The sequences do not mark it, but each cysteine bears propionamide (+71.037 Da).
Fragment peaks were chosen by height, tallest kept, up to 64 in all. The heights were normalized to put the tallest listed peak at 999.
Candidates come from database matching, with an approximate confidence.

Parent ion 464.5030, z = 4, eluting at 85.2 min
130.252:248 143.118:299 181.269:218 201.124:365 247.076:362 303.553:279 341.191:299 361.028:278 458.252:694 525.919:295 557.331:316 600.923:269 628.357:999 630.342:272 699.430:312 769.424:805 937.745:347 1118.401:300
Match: RPFGVAVMDITDIVHGK, 90%
Modified residues: none
Calculated mass: 1853.9822 Da
Precursor error: +0.4 ppm
Bonds covered: 4 of 16
From protein: Dedicator of cytokinesis 5 (DOCK5, A0A3Q1MC59)
Protein positions: 320-336
Taxon: Bos taurus
Precursor neutral mass: 1853.983 Da
Order not fixed by the main ion series: R1-G4, V5-A6, V7-I10, T11-V14, H15-K17
Peaks accounted for: {"y3": 341.191, "y7": 769.424, "b4": 458.252, "b6": 628.357, "int. MD": 247.076}

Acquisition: The material is from Bos taurus. Conditions of this sample: strain: German Holstein; material: kidney cortex and medulla; medium: total mixed ration, 15% crude protein. Proteins were proteolysed with trypsin. Data acquired on Q Exactive HF.